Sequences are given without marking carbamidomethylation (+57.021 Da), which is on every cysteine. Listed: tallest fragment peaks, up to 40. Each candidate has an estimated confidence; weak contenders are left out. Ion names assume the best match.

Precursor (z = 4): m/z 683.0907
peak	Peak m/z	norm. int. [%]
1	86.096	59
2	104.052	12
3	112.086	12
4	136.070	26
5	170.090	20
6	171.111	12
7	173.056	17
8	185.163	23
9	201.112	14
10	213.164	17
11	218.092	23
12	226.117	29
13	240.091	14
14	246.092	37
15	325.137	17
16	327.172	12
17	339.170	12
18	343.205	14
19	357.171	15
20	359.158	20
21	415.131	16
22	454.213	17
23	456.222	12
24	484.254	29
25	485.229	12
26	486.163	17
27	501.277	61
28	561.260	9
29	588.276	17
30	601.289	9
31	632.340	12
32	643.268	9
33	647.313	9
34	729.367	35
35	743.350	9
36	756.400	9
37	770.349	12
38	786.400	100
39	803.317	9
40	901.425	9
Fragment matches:
ion	m/z
immonium L/I	86.096
immonium M	104.052
immonium R-NH3	112.086
internal VA	171.111
internal DG	173.056
internal LV-CO	185.163
internal LV	213.164
a2	218.092
internal PQ	226.117
b2	246.092
internal PQT	327.172
internal ITGA	343.205
internal AATD	359.158
internal PMPQ	454.213
y4-NH3	484.254
y4	501.277
b6	588.276
y5	632.340
y6	729.367
b8-NH3	770.349
y7	786.400
y8	901.425
Matches:
1. NMITGAAQMDGAILVVAATDGPMPQTR | highly likely, 90%
Modified residues: none; Formula: C114H193N33O38S3; Theoretical neutral mass: 2728.3346 Da; Precursor error: -0.3 ppm; Bond coverage: 7 of 26; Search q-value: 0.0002; Neutral mass: 2728.334 Da

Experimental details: Phosphoproteomic-style LC-MS/MS runs of what is probably Klebsiella pneumoniae, with peptides enriched by hydroxy acid-modified metal oxide chromatography (HAMMOC). Runs include enriched samples, a precipitate fraction and a magA-labelled sample set, each in duplicate. Phosphopeptide enrichment by HAMMOC (hydroxy acid-modified metal oxide chromatography) followed by LC-MS/MS; some runs analyse a precipitate fraction. Proteins were cut into peptides with trypsin.